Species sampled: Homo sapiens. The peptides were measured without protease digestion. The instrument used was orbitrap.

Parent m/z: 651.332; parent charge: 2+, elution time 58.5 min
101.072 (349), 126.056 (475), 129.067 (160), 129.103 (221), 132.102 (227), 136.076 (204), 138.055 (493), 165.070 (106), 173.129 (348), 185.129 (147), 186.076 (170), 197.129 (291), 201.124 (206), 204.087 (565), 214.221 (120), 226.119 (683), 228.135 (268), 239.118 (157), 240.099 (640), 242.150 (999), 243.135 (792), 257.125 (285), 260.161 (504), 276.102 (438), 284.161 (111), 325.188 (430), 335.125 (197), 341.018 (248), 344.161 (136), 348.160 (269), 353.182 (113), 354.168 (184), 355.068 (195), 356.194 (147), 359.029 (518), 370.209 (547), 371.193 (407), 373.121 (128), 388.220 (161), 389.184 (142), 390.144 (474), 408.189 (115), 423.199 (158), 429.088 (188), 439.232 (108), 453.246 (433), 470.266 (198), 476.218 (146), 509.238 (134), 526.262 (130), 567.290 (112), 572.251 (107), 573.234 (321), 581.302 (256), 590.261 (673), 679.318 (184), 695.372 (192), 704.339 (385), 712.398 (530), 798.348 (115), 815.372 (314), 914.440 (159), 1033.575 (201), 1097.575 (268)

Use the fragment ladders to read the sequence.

A precursor at m/z 651.332 with charge 2+ means a neutral mass of 1300.649 Da.

The y ions, taken from the C-terminus, build up from water plus a proton (19.018):
y1 132.102: +113.084 = L/I
y2 260.161: +128.059 = Q
y3 388.220: +128.059 = Q
y ion 712.398: +324.178 = an unresolved gap
The whole peptide (MH+) lies 589.26 above the last y ion, matching an unresolved gap

b series read N-terminus first; origin at a proton (1.007):
b2 201.124: +200.117 = tentatively L/I + S, or T + V, order unknown
b3 348.160: +147.036 = M(+15.99)
b4 476.218: +128.058 = Q
b5 590.261: +114.043 = N
b7 815.372: +225.111 = tentatively P + Q, order unknown
b8 914.440: +99.068 = V
Last b -> MH+ - H2O (whole peptide): 369.21 = an unresolved gap

Putting the steps together: <gap 200.117>M(+15.99)QN<gap 225.111>VQQL. This is not a full sequence. Any L could be I.

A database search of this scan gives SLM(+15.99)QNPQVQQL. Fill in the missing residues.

200.117 = SL (calculated 200.116)
225.111 = PQ (calculated 225.111)
Its calculated mass is 1300.645 Da, and the precursor gives 1300.649.

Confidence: 0.99
Identified fragments: [(101.072, "imm. Q"), (132.102, "y1"), (173.129, "a2"), (201.124, "b2"), (242.150, "y2-H2O"), (243.135, "y2-NH3"), (260.161, "y2"), (284.161, "b3-CH4SO"), (325.188, "int PQV"), (348.160, "b3"), (356.194, "int QVQ"), (370.209, "y3-H2O"), (371.193, "y3-NH3"), (388.220, "y3"), (389.184, "int LM(+15.99)Q"), (390.144, "int M(+15.99)QN"), (439.232, "int NPQV"), (453.246, "int PQVQ"), (470.266, "y4-NH3"), (476.218, "b4"), (526.262, "b5-CH4SO"), (572.251, "b5-H2O"), (573.234, "b5-NH3"), (581.302, "int PQVQQ"), (590.261, "b5"), (695.372, "y6-NH3"), (712.398, "y6"), (798.348, "b7-NH3"), (815.372, "b7"), (914.440, "b8")]